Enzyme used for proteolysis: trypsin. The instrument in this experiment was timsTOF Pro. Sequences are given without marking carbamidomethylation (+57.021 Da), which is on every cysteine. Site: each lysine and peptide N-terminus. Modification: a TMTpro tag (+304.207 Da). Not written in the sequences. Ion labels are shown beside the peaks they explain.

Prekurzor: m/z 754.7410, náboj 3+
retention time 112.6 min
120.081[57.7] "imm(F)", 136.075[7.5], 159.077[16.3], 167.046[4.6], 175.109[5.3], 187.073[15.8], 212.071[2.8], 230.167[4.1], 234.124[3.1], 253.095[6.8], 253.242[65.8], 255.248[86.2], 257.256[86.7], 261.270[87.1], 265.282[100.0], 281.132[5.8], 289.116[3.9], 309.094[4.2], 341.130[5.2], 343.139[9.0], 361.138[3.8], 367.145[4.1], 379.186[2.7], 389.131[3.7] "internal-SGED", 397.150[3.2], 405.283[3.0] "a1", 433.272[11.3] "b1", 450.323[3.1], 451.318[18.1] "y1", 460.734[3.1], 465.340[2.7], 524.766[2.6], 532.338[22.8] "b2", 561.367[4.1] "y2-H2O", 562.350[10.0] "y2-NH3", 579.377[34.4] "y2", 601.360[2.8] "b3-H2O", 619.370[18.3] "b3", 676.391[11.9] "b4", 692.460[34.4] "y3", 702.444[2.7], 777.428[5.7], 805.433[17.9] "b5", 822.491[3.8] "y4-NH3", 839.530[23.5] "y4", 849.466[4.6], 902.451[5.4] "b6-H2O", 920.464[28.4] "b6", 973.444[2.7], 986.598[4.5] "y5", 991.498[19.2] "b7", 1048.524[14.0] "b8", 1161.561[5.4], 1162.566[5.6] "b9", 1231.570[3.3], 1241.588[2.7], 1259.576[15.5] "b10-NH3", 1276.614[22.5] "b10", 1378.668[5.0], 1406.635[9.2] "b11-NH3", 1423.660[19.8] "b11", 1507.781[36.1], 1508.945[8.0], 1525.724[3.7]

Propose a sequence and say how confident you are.
1. QVSGEDAGNNFFLQK [confident, 99%]

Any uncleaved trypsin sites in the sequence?
There are none.

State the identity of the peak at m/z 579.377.
The peak at m/z 579.377 is y2: the last 2 residues (QK), charge 1+.

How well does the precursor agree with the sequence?
The calculated m/z is 754.7385, so the error is +3.3 ppm.

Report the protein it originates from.
NEDD8-activating enzyme E1 regulatory subunit (Nae1, A0A9J7FJL3), residues 64 to 78 (shared; other genes: 3).